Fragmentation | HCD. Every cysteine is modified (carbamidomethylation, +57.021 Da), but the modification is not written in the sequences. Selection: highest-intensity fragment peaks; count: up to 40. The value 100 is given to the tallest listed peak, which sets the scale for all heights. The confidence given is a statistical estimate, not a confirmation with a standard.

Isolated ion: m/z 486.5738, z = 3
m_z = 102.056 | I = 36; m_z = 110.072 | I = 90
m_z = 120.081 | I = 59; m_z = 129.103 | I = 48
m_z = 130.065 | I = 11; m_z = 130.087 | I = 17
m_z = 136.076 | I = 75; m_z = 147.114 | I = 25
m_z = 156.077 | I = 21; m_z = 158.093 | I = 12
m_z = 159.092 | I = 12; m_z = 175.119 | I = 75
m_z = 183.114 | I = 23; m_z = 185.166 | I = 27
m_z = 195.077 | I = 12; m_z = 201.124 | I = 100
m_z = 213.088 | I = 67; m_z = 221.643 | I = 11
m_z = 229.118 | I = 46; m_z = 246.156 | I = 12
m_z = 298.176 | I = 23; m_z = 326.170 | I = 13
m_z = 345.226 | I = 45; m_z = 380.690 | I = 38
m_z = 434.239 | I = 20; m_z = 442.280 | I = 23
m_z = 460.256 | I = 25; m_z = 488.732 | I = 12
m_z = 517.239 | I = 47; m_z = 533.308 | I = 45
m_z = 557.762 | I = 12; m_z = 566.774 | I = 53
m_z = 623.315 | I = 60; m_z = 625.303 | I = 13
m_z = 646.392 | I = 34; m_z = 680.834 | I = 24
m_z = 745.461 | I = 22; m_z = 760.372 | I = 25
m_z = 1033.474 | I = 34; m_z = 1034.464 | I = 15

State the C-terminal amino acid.
R, that is, arginine.

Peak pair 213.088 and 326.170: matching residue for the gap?
The spacing comes out at 113.082. That corresponds to leucine or isoleucine (L/I), residue mass 113.084.

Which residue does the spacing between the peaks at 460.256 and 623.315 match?
For a gap of 163.059, the match is tyrosine (Y), with residue mass 163.063.

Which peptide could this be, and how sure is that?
{"PN[Deamidated]IVGSEHYDVAR": 0.99}

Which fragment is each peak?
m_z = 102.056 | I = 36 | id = imm(E); m_z = 110.072 | I = 90 | id = imm(H)
m_z = 120.081 | I = 59 | id = ?; m_z = 129.103 | I = 48 | id = ?
m_z = 130.065 | I = 11 | id = ?; m_z = 130.087 | I = 17 | id = ?
m_z = 136.076 | I = 75 | id = imm(Y); m_z = 147.114 | I = 25 | id = ?
m_z = 156.077 | I = 21 | id = ?; m_z = 158.093 | I = 12 | id = y1-NH3
m_z = 159.092 | I = 12 | id = ?; m_z = 175.119 | I = 75 | id = y1
m_z = 183.114 | I = 23 | id = ?; m_z = 185.166 | I = 27 | id = ?
m_z = 195.077 | I = 12 | id = b2-H2O; m_z = 201.124 | I = 100 | id = int. N[Deamidated]I-CO
m_z = 213.088 | I = 67 | id = b2; m_z = 221.643 | I = 11 | id = ?
m_z = 229.118 | I = 46 | id = int. N[Deamidated]I; m_z = 246.156 | I = 12 | id = y2
m_z = 298.176 | I = 23 | id = a3; m_z = 326.170 | I = 13 | id = b3
m_z = 345.226 | I = 45 | id = y3; m_z = 380.690 | I = 38 | id = y6²⁺
m_z = 434.239 | I = 20 | id = ?; m_z = 442.280 | I = 23 | id = ?
m_z = 460.256 | I = 25 | id = y4; m_z = 488.732 | I = 12 | id = y8²⁺
m_z = 517.239 | I = 47 | id = y9²⁺; m_z = 533.308 | I = 45 | id = ?
m_z = 557.762 | I = 12 | id = y10-H2O²⁺; m_z = 566.774 | I = 53 | id = y10²⁺
m_z = 623.315 | I = 60 | id = y5; m_z = 625.303 | I = 13 | id = ?
m_z = 646.392 | I = 34 | id = ?; m_z = 680.834 | I = 24 | id = y12²⁺
m_z = 745.461 | I = 22 | id = ?; m_z = 760.372 | I = 25 | id = y6
m_z = 1033.474 | I = 34 | id = y9; m_z = 1034.464 | I = 15 | id = ?

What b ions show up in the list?
b2 and b3.

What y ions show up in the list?
y1, y2, y3, y4, y5, y6, y8, y9, y10 and y12.

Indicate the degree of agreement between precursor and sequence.
The calculated m/z is 486.5722, so the error is +3.4 ppm.